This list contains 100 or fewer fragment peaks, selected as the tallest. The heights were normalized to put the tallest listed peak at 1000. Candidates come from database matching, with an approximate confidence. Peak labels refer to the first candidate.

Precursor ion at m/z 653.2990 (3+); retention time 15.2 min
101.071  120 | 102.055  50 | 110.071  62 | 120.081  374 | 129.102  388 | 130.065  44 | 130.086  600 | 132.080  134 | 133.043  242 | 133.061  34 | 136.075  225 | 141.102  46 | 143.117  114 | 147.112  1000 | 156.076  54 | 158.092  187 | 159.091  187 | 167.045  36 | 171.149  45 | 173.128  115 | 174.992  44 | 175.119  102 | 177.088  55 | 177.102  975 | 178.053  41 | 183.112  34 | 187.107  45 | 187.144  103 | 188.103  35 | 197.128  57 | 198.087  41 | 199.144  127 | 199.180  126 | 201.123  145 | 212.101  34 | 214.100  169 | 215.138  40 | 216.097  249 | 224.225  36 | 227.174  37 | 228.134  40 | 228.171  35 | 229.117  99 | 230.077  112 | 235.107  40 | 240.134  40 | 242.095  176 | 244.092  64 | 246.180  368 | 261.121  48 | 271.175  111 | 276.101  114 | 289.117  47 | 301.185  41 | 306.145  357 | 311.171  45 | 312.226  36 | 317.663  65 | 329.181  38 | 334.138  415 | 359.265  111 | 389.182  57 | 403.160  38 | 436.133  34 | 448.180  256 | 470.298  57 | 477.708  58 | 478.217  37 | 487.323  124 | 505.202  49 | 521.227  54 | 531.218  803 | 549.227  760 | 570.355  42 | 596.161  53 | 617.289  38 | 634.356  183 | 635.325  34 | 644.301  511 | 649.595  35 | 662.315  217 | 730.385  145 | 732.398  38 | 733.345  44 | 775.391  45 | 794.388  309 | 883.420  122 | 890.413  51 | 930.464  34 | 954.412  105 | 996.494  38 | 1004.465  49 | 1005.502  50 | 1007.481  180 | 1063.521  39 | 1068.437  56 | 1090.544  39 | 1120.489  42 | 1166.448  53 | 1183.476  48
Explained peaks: Q immonium 101.071; E immonium 102.055; F immonium 120.081; y1-H2O 129.102; y1-NH3 130.086; C(cam) immonium 133.043; y1 147.112; a1 177.102; internal-TI-CO 187.144; internal-NT-CO 188.103; internal-TI-H2O 197.128; internal-NT-H2O 198.087; internal-II-CO 199.180; internal-ID-CO 201.123; internal-TI 215.138; internal-NT 216.097; internal-II 227.174; y2-H2O 228.171; internal-ID 229.117; internal-DN 230.077; internal-EN 244.092; y2 246.180; internal-M[Oxidation]Q 276.101; a2 306.145; internal-NTI-H2O 311.171; internal-NTI 329.181; b2 334.138; y3 359.265; y6-NH3++ 389.182; b3 448.180; y4-NH3 470.298; y7++ 477.708; y4 487.323; b4-H2O 531.218; b4 549.227; y5-CH4SO 570.355; internal-C[Carbamidomethyl]C[Carbamidomethyl]M[Oxidation]Q 596.161; y5 634.356; b5-H2O 644.301; b5 662.315; y6-CH4SO 730.385; b6 775.391; y6 794.388; b7 890.413; y7 954.412; b8 1004.465; y8 1068.437; y9-NH3 1166.448; y9 1183.476
Likeliest peptide: [Carbamidomethyl]-FENTIIDNC[Carbamidomethyl]C[Carbamidomethyl]M[Oxidation]QLVK
Reliability: moderate
Could also be: none close
Neutral mass: 1956.875 Da

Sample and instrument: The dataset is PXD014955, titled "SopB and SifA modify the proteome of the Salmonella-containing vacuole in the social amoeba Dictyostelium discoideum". Species listed for the study: Dictyostelium discoideum and Salmonella enterica subsp. enterica serovar Typhimurium str. 14028S. Sample conditions: fraction: gel slice 7. Digest: trypsin. Acquisition: HCD on Q Exactive.